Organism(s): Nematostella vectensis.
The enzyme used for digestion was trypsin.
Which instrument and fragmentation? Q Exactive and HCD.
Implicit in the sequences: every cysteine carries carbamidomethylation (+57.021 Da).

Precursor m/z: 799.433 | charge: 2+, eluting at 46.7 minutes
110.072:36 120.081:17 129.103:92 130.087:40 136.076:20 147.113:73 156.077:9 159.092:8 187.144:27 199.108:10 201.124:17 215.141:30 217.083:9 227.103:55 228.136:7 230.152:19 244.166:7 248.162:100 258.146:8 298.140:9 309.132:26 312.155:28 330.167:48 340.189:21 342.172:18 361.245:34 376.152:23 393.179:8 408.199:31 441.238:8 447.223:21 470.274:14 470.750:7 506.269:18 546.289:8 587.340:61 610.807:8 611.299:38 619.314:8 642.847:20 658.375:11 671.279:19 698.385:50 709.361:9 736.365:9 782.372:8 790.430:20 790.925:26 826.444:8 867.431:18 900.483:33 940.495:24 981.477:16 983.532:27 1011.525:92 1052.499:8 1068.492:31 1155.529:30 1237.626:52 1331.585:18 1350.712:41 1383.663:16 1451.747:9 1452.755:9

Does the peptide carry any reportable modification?
No, nothing to report.

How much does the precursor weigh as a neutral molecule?
From (m/z − 1.00728) × 2 we get 1596.851 Da.

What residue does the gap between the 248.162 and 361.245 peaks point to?
Difference 113.083, in line with leucine or isoleucine (L/I) (residue mass 113.084).

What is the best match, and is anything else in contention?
{"VVDRIDGANAPELTK": "confident, 99%"}

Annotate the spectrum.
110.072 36 ?
120.081 17 ?
129.103 92 y1-H2O
130.087 40 y1-NH3
136.076 20 ?
147.113 73 y1
156.077 9 ?
159.092 8 ?
187.144 27 int(LT-CO)
199.108 10 int(PE-CO)
201.124 17 ?
215.141 30 int(LT)
217.083 9 ?
227.103 55 int(PE)
228.136 7 ?
230.152 19 y2-H2O
244.166 7 ?
248.162 100 y2
258.146 8 ?
298.140 9 int(APE)
309.132 26 ?
312.155 28 ?
330.167 48 ?
340.189 21 int(PEL)
342.172 18 ?
361.245 34 y3
376.152 23 ?
393.179 8 ?
408.199 31 ?
441.238 8 int(PELT)
447.223 21 ?
470.274 14 b4
470.750 7 b9^2
506.269 18 b10^2
546.289 8 ?
587.340 61 y5
610.807 8 b12-NH3^2
611.299 38 ?
619.314 8 b12^2
642.847 20 y12^2
658.375 11 y6
671.279 19 ?
698.385 50 b6
709.361 9 ?
736.365 9 ?
782.372 8 ?
790.430 20 parent-H2O^2
790.925 26 parent-NH3^2
826.444 8 b8
867.431 18 ?
900.483 33 y9
940.495 24 b9
981.477 16 ?
983.532 27 a10
1011.525 92 b10
1052.499 8 ?
1068.492 31 ?
1155.529 30 ?
1237.626 52 b12
1331.585 18 ?
1350.712 41 b13
1383.663 16 ?
1451.747 9 b14
1452.755 9 b14 M+1

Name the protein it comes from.
Thioredoxin domain-containing protein (NEMVEDRAFT_v1g89807, A7RQK5), residues 64 to 78.

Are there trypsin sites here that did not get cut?
1, on the C-terminal side of R4.